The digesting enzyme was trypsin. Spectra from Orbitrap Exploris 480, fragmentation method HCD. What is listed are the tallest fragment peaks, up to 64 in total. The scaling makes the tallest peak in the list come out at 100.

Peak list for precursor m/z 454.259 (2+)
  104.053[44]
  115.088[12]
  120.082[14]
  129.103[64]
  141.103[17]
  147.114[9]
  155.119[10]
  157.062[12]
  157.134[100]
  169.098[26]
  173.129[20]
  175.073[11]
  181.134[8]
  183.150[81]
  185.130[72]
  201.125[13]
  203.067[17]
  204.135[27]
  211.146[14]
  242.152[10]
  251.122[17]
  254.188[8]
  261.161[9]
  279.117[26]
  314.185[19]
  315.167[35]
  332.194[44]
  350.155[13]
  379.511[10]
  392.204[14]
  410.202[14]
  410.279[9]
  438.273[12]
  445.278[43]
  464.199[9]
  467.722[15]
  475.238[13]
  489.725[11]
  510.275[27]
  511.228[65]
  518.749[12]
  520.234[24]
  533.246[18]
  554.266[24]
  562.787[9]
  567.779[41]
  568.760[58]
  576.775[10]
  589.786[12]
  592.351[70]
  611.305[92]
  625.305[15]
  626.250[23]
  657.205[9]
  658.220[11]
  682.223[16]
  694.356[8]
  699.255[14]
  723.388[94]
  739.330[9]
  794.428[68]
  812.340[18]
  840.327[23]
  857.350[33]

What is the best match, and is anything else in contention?
LAMFIQGK (prob. 0.99)

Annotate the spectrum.
immonium M 104.053
immonium F 120.082
y1-H2O 129.103
y1 147.114
a2 157.134
b2 185.130
y2 204.135
y3-H2O 314.185
y3-NH3 315.167
y3 332.194
int. AMF 350.155
int. MFI 392.204
y4 445.278
y5 592.351
y6 723.388
y7 794.428

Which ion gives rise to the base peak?
m/z 157.134, ion a2, the first 2 residues (LA), charge 1+, minus CO.